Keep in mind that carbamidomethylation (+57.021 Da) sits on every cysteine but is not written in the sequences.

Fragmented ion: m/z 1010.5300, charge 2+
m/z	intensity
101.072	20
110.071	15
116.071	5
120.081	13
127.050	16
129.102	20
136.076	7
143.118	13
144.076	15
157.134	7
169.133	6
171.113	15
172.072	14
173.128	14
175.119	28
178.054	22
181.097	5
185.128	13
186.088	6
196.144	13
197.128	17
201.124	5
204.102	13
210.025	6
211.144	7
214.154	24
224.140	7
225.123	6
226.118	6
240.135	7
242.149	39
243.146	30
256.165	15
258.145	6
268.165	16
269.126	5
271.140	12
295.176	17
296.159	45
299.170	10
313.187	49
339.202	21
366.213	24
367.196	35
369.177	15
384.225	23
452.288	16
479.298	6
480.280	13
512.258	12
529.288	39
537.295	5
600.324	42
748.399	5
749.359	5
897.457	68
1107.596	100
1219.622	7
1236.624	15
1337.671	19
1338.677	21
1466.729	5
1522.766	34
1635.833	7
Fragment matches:
101.072,a1
143.118,internal LG-CO
157.134,internal LA-CO
171.113,internal LG
175.119,y1
185.128,internal LA
186.088,internal GQ
211.144,internal PL
214.154,a2
224.140,b2-H2O
225.123,b2-NH3
242.149,b2
256.165,internal LAA
295.176,b3-H2O
296.159,b3-NH3
299.170,internal LGQ
313.187,b3
366.213,b4-H2O
367.196,b4-NH3
369.177,internal PAEA
384.225,b4
479.298,b5-H2O
480.280,b5-NH3
512.258,y4-NH3
529.288,y4
537.295,b6-NH3
600.324,y5
897.457,y8
1107.596,y10
1219.622,y11-NH3
1236.624,y11
1337.671,y12
1338.677,y12 isotope
1522.766,y14
1635.833,y15
Proposed peptide: QLAALGQTEPLPAEAPWAR at M+1 (prob. 0.60) or QLAALGQ[Deamidated]TEPLPAEAPWAR (prob. 0.25)
Deamidation and a 13C precursor both add about 1 Da.
Protein's organism: Homo sapiens; Observed mass: 2019.045 Da (M+1 peak)

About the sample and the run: The origin of the sample is Homo sapiens. Sample conditions: material: peripheral blood mononuclear cells; treatment: inflammatory stimulation plus dexamethasone; extract: cytoplasmic proteins. Protease for the digest: trypsin. MS2 fragmentation method: HCD.